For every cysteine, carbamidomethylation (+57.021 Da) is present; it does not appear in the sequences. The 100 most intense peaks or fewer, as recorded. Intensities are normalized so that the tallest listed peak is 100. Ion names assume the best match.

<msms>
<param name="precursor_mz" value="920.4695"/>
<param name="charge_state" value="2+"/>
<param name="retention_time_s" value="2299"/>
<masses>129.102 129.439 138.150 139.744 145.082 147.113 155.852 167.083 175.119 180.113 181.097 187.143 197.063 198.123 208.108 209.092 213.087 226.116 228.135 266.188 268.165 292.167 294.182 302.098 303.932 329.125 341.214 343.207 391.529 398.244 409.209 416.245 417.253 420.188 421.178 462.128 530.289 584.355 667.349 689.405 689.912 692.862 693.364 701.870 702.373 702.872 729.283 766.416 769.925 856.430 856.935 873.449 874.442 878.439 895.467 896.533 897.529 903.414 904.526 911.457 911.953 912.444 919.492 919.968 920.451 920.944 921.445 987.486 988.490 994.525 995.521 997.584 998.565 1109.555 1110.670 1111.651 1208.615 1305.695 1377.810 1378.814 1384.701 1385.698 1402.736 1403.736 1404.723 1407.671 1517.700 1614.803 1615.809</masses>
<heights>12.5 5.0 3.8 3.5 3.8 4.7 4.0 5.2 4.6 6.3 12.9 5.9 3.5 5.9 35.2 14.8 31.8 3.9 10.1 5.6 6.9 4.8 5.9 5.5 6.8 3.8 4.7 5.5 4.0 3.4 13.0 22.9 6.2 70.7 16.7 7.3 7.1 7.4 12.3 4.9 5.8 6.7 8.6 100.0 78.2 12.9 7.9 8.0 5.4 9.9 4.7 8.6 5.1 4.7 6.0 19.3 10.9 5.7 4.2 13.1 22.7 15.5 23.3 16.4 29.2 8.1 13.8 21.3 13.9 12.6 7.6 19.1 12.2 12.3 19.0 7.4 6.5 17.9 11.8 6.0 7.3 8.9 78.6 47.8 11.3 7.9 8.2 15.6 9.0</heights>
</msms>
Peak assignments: 129.102 [y1-H2O], 147.113 [y1], 198.123 [a2], 208.108 [b2-H2O], 209.092 [b2-NH3], 213.087 [int(PD)], 226.116 [b2], 294.182 [int(PPV)], 398.244 [y4-H2O], 409.209 [int(DPPV)], 416.245 [y4], 417.253 [y4 isotope], 420.188 [b4-H2O], 421.178 [b4-NH3], 530.289 [y5], 667.349 [y6], 692.862 [y13-H2O 2+], 693.364 [y13-NH3 2+], 701.870 [y13 2+], 702.373 [y13 2+ isotope], 702.872 [y13 2+ 2nd isotope], 766.416 [y7], 856.430 [y16 2+], 856.935 [y16 2+ isotope], 878.439 [y8-NH3], 895.467 [y8], 911.457 [p-H2O 2+], 911.953 [p-NH3 2+], 994.525 [y9], 995.521 [y9 isotope], 1109.555 [y10], 1208.615 [y11], 1305.695 [y12], 1384.701 [y13-H2O], 1385.698 [y13-NH3], 1402.736 [y13], 1403.736 [y13 isotope], 1407.671 [b13-NH3], 1614.803 [y15], 1615.809 [y15 isotope]
Ranked matches: {"QPPDPPVDVEVHNPTAK": "high, 99%"}
Formula: C81H126N22O27
Monoisotopic mass: 1838.9163 Da
Backbone bonds with an ion: 13 of 16
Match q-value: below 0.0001
From protein: Titin (Ttn, A2ASS6)
Species: Mus musculus
Measured neutral mass: 1838.924 Da

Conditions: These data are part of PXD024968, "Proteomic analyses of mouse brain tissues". Taxonomy: Mus musculus. Tissue proteins run briefly into an SDS-PAGE gel, single band excised, trypsin digested; label-free shotgun LC-MS/MS on a Q Exactive HF; Mascot search against mouse SwissProt. Digestion enzyme: trypsin. Instrument: Q Exactive HF (fragmentation by HCD).